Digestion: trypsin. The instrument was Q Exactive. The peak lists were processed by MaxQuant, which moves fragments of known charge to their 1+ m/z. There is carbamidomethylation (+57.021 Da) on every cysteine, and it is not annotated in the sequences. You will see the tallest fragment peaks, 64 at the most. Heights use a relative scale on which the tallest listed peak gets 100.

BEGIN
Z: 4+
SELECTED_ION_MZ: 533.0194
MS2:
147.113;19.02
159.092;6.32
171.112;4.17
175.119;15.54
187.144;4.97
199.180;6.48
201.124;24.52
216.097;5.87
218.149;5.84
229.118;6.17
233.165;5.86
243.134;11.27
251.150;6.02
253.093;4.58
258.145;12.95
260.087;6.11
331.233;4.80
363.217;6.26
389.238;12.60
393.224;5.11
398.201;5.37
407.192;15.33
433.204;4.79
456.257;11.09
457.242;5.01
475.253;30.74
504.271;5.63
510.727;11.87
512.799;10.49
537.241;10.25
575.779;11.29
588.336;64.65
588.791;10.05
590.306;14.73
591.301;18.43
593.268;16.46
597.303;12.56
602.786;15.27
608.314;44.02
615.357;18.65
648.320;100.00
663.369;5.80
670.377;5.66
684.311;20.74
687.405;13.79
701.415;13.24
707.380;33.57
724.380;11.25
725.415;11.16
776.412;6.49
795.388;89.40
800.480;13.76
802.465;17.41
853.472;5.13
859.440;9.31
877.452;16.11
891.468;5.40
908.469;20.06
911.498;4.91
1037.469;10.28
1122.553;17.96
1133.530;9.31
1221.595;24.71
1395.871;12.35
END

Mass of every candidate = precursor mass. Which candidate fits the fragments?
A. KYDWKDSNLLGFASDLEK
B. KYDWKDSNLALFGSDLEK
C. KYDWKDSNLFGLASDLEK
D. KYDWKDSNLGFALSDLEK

(B)

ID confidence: 0.99
Peak assignments: 648.320 [y6], 795.388 [y7], 1221.595 [b10], 201.124 [internal-DL-CO], 908.469 [y8], 147.113 [y1], 591.301 [y5], 593.268 [b4], 407.192 [b3], 602.786 [b10-NH3 2+], 258.145 [y2-H2O], 389.238 [y3], 510.727 [b8-NH3 2+], 575.779 [b9 2+], 243.134 [internal-LE], 1037.469 [b8], 1133.530 [b9-NH3], 159.092 [immonium W], 229.118 [internal-DL], 260.087 [internal-GSD], 504.271 [y4], 398.201 [y7 2+]